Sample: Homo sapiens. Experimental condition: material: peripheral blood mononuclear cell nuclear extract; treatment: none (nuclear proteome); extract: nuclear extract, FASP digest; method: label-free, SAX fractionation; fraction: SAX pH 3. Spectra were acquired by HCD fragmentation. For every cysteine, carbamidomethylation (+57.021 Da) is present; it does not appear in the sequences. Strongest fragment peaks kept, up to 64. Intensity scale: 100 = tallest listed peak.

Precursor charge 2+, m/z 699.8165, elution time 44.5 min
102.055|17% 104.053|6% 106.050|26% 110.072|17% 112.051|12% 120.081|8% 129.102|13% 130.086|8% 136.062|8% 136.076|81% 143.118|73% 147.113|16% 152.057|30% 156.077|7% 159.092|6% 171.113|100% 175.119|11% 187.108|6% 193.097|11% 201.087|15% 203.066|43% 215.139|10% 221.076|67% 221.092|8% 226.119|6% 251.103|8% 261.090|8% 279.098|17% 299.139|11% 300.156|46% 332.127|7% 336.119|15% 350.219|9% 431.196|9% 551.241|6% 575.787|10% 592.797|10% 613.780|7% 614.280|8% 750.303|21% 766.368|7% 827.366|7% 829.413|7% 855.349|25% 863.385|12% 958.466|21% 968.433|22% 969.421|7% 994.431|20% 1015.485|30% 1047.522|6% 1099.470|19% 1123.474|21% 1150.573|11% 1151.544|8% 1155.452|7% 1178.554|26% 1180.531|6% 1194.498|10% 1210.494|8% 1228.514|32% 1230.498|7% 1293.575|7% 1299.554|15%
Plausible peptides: {"VAEMIREEGYDS": "99%"}
Chemical formula: C58H91N15O23S; Calculated monoisotopic mass: 1397.6133 Da; Precursor mass error: +3.7 ppm; Intensity explained: 67%; Protein: N-acylneuraminate cytidylyltransferase (CMAS, Q8NFW8); Protein positions: 157-168; Neutral mass: 1397.618 Da; Residues the ladder does not order: R6-E8
Fragment annotation: E immonium (102.055) | M immonium (104.053) | y1 (106.050) | Y immonium (136.076) | a2 (143.118) | b2 (171.113) | internal GY-28 (193.097) | internal AE (201.087) | y2-18 (203.066) | y2 (221.076) | internal GY (221.092) | internal YD-28 (251.103) | internal EM (261.090) | internal YD (279.098) | b3 (300.156) | internal AEM (332.127) | internal GYD (336.119) | b4 (431.196) | y7 (855.349) | b8 (958.466) | y8 (968.433) | b9 (1015.485) | y9 (1099.470) | b10 (1178.554) | y10-18 (1210.494) | y10 (1228.514) | b11 (1293.575) | y11 (1299.554)